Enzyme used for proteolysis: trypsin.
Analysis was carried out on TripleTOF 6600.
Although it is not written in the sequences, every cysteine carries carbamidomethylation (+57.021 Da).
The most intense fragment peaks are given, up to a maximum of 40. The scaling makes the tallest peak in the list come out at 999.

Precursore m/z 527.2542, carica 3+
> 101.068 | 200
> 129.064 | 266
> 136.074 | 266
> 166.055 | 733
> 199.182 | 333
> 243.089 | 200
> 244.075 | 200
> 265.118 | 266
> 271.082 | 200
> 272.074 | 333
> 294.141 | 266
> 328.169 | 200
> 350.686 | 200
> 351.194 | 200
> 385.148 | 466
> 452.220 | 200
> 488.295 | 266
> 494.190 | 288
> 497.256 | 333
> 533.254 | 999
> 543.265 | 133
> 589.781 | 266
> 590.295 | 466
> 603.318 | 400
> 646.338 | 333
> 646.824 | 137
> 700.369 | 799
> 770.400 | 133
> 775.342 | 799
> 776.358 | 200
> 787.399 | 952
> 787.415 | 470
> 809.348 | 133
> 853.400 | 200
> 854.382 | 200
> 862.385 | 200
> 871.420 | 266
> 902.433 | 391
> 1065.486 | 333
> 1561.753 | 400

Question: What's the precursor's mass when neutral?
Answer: First m/z − 1.00728, then × 3: 1578.741 Da.

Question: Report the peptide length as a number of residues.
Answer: 13 residues.

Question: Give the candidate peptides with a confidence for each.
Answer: QCLIYDSPDKNAR
Probability correct: 0.99

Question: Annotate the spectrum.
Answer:
m/z 533.25: y9++
m/z 787.40: y7
m/z 700.37: y6
m/z 775.34: b6-H2O
m/z 385.15: b3-NH3
m/z 603.32: y5
m/z 902.43: y8
m/z 272.07: b2-NH3
m/z 497.26: b4-H2O
m/z 646.34: y11++
m/z 1065.49: y9
m/z 136.07: imm(Y)
m/z 488.30: y4
m/z 271.08: b2-H2O
m/z 350.69: y6++
m/z 862.39: b7-H2O

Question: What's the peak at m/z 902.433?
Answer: m/z 902.433 is y8: the last 8 residues (DSPDKNAR), charge 1+.